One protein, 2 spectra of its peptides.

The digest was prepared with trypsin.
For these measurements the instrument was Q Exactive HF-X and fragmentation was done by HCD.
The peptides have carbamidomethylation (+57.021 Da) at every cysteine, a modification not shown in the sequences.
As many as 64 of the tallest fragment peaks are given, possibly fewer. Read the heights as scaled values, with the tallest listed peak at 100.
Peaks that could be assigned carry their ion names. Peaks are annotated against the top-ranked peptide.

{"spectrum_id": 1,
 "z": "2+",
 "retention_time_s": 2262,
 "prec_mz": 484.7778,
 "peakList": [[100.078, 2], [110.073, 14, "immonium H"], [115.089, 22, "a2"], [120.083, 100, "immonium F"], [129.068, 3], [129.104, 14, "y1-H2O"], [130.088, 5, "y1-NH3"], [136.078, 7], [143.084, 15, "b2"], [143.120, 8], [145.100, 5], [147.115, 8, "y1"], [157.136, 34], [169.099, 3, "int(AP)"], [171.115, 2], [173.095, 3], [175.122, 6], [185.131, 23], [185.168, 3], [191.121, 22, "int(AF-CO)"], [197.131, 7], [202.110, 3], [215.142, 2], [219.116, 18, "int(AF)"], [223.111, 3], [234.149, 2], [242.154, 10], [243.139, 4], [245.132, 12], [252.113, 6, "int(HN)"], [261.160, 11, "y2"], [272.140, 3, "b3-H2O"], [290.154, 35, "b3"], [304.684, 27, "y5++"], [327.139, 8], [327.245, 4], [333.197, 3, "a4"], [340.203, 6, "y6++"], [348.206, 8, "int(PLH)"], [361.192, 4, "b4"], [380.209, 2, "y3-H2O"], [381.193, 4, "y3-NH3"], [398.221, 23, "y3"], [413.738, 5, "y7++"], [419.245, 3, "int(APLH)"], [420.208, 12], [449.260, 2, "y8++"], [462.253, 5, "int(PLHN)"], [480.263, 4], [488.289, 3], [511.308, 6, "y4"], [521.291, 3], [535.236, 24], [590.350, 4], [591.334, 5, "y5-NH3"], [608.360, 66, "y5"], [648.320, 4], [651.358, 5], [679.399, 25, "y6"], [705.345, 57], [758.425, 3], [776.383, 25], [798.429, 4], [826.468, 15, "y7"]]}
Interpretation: AAFAPLHNK
Reliability: very high, 99%
Other possibilities: none in contention

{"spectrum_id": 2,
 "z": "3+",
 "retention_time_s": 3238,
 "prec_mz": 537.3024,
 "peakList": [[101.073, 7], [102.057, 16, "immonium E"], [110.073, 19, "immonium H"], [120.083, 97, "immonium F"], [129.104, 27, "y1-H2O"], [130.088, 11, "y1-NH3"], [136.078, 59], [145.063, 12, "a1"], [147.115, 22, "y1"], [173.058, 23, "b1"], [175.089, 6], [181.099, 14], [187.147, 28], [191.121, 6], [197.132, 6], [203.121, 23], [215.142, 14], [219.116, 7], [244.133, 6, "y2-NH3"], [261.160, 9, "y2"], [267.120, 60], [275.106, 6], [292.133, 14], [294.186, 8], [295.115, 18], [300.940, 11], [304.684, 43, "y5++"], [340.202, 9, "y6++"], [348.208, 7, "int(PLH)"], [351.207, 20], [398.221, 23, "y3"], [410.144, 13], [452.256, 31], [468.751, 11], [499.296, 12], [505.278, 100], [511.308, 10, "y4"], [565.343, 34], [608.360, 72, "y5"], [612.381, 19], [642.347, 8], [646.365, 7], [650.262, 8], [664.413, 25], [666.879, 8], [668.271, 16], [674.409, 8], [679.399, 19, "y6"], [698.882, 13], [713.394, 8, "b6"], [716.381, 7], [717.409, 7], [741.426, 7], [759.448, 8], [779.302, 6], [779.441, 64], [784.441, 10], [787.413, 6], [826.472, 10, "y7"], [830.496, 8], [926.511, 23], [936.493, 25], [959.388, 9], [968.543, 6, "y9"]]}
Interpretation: (+43.01)-EIDKLAAFAPLHNK
Reliability: high, 90%
Other possibilities: none in contention

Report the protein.
Acetate kinase (ackA, A0A1D2LLN0, Brochothrix thermosphacta).

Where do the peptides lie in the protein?
EIDKLAAFAPLHNK (111-124), AAFAPLHNK (116-124).

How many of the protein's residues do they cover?
They cover 3% of the protein, 14 of its 401 residues.